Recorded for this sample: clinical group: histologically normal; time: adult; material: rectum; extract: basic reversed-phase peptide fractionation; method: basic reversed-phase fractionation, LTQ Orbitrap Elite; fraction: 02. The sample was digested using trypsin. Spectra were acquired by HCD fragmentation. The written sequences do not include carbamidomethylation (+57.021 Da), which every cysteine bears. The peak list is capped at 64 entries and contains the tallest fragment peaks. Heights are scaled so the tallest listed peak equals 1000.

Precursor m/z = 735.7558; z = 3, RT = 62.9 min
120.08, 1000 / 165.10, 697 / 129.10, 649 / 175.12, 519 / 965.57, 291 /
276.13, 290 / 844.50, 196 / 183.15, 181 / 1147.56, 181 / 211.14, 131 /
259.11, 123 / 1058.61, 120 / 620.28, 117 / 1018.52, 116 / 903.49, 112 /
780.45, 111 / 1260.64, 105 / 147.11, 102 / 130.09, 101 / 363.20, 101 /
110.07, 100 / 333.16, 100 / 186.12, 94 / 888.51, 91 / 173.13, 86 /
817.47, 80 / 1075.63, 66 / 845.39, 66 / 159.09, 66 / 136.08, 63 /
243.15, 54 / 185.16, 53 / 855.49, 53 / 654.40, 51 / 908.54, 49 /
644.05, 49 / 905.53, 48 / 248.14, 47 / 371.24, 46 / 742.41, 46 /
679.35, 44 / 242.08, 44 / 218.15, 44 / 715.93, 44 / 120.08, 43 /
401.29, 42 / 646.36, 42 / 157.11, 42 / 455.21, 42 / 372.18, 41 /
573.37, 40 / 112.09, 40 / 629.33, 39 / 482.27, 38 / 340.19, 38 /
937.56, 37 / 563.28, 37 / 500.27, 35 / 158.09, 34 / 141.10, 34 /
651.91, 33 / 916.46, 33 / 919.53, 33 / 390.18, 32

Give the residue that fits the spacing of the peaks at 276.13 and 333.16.
The spacing of 57.03 matches glycine (G), whose residue mass is 57.02.

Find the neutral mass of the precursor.
Taking the proton mass 1.00728 off the m/z and then multiplying by 3 gives 2204.246 Da.

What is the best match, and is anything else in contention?
FQGGKKEELIGIAYNRLIR
How sure: near certain, 99%

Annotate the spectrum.
y1: 175.12
y3: 401.29
y7: 905.53
y9: 1075.63
y12^2: 715.93
y13^2: 780.45
y14^2: 844.50
y15^2: 908.54
y17^2: 965.57
y17^3: 644.05
b2: 276.13
b3: 333.16
b4: 390.18
b6: 646.36
y1-18: 157.11
y1-17: 158.09
y5-17: 654.40
y6-17: 817.47
y7-17: 888.51
y9-17: 1058.61
b2-17: 259.11
a2: 248.14
internal GK: 186.12
internal GGK: 243.15
internal GGKK: 371.24
internal EEL: 372.18
internal KEEL: 500.27
imm R-17: 112.09
imm F: 120.08
imm Y: 136.08